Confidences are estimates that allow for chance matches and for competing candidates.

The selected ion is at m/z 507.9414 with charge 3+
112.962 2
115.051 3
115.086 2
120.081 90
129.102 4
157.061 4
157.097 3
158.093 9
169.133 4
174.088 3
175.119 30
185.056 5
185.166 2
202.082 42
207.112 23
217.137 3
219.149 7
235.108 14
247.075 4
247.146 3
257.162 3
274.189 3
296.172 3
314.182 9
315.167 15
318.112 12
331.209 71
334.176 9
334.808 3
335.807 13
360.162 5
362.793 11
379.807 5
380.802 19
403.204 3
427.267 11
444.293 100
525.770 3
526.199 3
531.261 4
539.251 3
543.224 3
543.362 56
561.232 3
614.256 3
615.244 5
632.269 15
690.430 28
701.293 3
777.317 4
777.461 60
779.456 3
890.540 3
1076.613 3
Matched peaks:
mz,ion
120.081,imm F
129.102,int(GV-CO)
157.097,int(GV)
158.093,y1-NH3
174.088,a2
175.119,y1
185.056,b2-NH3
202.082,b2
207.112,int(SF-CO)
219.149,int(FV-CO)
235.108,int(SF)
247.075,int(MD)
247.146,int(FV)
257.162,y2-NH3
274.189,y2
314.182,y3-NH3
315.167,b3
318.112,int(MDA)
331.209,y3
334.176,int(SFV)
360.162,int(LMD)
427.267,y4-NH3
444.293,y4
543.224,b5-H2O
543.362,y5
561.232,b5
614.256,b6-H2O
615.244,b6-NH3
632.269,b6
690.430,y6
777.461,y7
890.540,y8
1076.613,y10
Best candidate: SNLMDAISFVLGVR
Confidence: high
PTMs: none; Chemical formula: C67H112N18O20S; Explained intensity: 87%; Cleavages seen: 12 of 13; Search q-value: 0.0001; Precursor neutral mass: 1520.802 Da

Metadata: Digest: trypsin. What were the spectra measured on? Q Exactive.